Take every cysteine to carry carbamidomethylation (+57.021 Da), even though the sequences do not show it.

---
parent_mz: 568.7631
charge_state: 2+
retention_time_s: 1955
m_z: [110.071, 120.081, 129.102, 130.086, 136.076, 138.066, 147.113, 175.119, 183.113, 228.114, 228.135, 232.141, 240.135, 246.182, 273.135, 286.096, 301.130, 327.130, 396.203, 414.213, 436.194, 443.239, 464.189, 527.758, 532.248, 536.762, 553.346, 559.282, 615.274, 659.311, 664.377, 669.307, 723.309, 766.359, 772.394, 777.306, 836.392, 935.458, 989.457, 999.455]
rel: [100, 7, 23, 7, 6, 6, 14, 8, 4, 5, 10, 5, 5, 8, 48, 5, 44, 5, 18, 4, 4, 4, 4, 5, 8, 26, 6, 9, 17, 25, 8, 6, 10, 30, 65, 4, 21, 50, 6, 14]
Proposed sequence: HYLSEQGM[Oxidation]R (secure)
PTMs: oxidation on M8
Error: +3.2 ppm
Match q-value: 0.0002
Order not shown by the fragments: S4-M8
Fragment ions: 175.12 is y1; 723.31 is y6; 836.39 is y7; 999.46 is y8; 301.13 is b2; 414.21 is b3; 443.24 is y4-CH4SO; 659.31 is y6-CH4SO; 772.39 is y7-CH4SO; 935.46 is y8-CH4SO; 396.20 is b3-H2O; 273.14 is a2; 536.76 is p-CH4SO 2+; 110.07 is imm. H; 136.08 is imm. Y

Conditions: Proteins were proteolysed with trypsin. The peptide ions were fragmented by HCD; the mass spectrometer was Orbitrap Exploris 480.